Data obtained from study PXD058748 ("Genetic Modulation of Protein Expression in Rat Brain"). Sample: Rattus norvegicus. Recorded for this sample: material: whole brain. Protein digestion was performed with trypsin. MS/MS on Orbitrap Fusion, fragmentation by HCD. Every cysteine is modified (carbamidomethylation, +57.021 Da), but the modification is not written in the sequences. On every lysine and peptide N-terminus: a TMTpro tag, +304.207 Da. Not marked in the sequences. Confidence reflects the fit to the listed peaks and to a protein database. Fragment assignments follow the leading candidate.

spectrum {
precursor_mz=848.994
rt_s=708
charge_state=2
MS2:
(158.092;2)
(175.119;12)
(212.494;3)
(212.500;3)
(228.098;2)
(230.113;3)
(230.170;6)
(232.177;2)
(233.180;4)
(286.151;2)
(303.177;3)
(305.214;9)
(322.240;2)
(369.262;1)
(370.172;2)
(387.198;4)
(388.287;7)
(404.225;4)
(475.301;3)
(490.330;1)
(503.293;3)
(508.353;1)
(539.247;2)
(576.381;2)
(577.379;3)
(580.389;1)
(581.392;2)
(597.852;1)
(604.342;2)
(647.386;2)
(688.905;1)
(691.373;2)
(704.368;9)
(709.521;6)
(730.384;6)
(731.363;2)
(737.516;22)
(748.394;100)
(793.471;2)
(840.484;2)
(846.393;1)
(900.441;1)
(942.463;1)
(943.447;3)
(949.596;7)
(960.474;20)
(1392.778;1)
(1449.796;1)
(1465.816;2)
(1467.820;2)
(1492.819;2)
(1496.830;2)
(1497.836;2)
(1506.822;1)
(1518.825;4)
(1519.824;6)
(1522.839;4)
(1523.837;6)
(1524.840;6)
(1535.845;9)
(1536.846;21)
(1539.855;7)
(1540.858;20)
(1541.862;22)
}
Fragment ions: 175.119 (y1 +R), 303.177 (y2 +Q), 404.225 (y3 +T), 503.293 (y4 +V), 604.342 (y5 +T), 691.373 (y6 +S), 748.394 (y7 +G), 960.474 (y9 +PD), 737.516 (b1 +K), 949.596 (b3 +PD), 597.852 (b6++ +GST), 647.386 (b7++ +V), 158.092 (y1-NH3), 286.151 (y2-NH3), 387.198 (y3-NH3), 730.384 (y7-H2O), 731.363 (y7-NH3), 846.393 (y8-NH3), 942.463 (y9-H2O), 943.447 (y9-NH3), 688.905 (b8-H2O++), 709.521 (a1), 840.484 (p-NH3++), 230.113 (internal TQ), 305.214 (tag ion)
Assignment: KPDGSTVTQR
Probability correct: 0.99
Modifications: only the fixed ones | Chemical formula: C60[13C]14H127N17[15N]4O23 | Theoretical neutral mass: 1695.9765 Da | Bonds covered: 8 of 9 | Stretches of unproven order: P2-D3